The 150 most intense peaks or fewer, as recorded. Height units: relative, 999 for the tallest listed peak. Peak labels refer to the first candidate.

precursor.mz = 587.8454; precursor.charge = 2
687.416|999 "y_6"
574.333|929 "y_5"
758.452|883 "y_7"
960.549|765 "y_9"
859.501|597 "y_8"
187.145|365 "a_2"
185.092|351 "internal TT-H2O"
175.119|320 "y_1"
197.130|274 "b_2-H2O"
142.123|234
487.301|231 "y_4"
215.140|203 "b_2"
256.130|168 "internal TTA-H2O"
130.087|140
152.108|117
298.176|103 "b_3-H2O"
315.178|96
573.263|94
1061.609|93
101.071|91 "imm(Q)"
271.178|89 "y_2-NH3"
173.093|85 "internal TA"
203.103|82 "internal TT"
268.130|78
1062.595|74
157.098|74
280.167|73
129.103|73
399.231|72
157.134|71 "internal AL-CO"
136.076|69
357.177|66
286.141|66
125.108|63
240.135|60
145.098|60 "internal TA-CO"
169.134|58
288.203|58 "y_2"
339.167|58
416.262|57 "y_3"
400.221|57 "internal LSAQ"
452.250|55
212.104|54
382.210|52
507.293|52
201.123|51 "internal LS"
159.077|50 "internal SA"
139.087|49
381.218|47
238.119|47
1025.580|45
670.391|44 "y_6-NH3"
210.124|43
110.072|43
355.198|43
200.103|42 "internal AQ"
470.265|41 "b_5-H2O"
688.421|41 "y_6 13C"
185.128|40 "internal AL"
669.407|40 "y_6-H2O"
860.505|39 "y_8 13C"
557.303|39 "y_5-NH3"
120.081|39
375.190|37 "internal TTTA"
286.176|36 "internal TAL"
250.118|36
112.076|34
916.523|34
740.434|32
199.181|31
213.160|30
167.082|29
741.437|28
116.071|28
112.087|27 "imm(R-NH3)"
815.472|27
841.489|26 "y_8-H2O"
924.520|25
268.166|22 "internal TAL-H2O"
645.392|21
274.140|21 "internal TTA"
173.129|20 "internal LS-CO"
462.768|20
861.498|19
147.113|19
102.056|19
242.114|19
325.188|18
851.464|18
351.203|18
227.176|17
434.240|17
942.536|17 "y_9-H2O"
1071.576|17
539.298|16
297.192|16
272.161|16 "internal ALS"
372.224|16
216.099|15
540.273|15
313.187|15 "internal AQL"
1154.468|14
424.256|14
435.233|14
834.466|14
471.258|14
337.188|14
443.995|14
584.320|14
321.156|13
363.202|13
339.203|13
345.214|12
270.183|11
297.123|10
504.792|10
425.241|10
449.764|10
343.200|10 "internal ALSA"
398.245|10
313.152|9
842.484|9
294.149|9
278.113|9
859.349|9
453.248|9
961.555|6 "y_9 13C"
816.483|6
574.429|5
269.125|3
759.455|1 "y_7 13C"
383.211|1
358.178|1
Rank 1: LTTTALSAQLR
Match confidence: 0.99
Elemental formula: C50H91N15O17 | Precursor mass error: +3.8 ppm | Share of listed intensity explained: 70% | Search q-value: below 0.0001 | Observed mass: 1173.676 Da | Residues the ladder does not order: L1-T2

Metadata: Sample conditions: material: cell pellet. The proteins were cleaved with trypsin. Data were collected on Q Exactive.